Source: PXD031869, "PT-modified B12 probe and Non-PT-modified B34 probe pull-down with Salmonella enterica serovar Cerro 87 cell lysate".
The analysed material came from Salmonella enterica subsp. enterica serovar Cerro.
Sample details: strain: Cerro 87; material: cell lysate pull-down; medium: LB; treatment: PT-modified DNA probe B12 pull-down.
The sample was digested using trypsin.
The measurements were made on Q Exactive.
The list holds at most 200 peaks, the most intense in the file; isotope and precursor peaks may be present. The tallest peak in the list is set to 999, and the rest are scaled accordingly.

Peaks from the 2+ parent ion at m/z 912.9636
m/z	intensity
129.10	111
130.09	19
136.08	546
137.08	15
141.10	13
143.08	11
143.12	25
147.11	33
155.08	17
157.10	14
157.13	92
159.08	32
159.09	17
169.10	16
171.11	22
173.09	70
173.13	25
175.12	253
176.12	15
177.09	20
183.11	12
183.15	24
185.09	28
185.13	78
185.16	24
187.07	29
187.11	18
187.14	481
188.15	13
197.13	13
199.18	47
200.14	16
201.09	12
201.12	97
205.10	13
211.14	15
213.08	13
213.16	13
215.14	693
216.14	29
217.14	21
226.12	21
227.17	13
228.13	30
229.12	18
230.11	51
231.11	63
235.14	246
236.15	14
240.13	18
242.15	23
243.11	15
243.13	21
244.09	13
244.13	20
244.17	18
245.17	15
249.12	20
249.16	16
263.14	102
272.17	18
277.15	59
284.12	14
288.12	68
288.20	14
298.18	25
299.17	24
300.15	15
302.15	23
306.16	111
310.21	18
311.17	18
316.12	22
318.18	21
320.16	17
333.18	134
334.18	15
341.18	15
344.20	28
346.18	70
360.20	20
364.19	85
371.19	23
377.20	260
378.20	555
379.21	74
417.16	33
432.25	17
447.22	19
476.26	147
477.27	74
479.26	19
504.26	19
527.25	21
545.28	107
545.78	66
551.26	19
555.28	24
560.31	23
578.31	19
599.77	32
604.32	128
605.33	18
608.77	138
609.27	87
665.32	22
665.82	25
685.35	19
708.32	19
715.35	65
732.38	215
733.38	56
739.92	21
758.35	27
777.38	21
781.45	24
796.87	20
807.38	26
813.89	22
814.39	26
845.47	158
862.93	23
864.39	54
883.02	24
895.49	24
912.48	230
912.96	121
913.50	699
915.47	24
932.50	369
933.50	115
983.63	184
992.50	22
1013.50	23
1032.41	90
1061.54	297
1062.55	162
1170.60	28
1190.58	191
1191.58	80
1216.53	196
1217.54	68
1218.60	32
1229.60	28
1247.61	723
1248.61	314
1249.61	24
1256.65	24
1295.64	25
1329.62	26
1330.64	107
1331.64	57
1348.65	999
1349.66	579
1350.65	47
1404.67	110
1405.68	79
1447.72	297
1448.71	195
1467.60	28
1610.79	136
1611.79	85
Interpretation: TLYVTGEESLQQVAMR
Estimated confidence: high
Not ruled out: nothing close
Mods: none
Chemical formula: C78H129N21O27S
Matched intensity: 70%
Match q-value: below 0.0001
Peak assignments: 1348.65 is y12, 1247.61 is y11, 215.14 is b2, 1349.66 is y12 13C, 378.20 is b3, 136.08 is Y immonium, 187.14 is a2, 932.50 is y8, 1248.61 is y11 13C, 1061.54 is y9, 1447.72 is y13, 377.20 is y3, 175.12 is y1, 235.14 is YV-CO internal, 732.38 is y6, 1448.71 is y13 13C, 1190.58 is y10, 1062.55 is y9 13C, 845.47 is y7, 476.26 is y4, 1610.79 is y14, 604.32 is y5, 912.96 is precursor^2+, 933.50 is y8 13C, 306.16 is y2, 1330.64 is y12-H2O, 263.14 is YV internal, 201.12 is VT internal, 364.19 is YVT internal, 1611.79 is y14 13C, 1191.58 is y10 13C, 477.27 is LYVT internal, 379.21 is b3 13C, 346.18 is YVT-H2O internal, 288.12 is TGE internal, 715.35 is y6-NH3, 277.15 is LY internal, 1331.64 is y12-H2O 13C, 733.38 is y6 13C, 417.16 is TGEE internal, 159.08 is TG internal, 228.13 is QV internal, 216.14 is b2 13C, 187.07 is GE internal, 1229.60 is y11-H2O, 143.12 is VA-CO internal, 665.82 is y12-H2O^2+, 173.13 is VT-CO internal, 1249.61 is y11 13C2, 915.47 is y8-NH3, 299.17 is QVA internal, 242.15 is LQ internal, 560.31 is b5-H2O, 316.12 is GEE internal, 171.11 is VA internal, 360.20 is b3-H2O, 578.31 is b5, 605.33 is y5 13C, 200.14 is QV-CO internal, 249.16 is LY-CO internal, 137.08 is Y immonium 13C, 176.12 is y1 13C, 236.15 is YV-CO internal 13C, 188.15 is a2 13C, 197.13 is b2-H2O, 183.11 is VT-H2O internal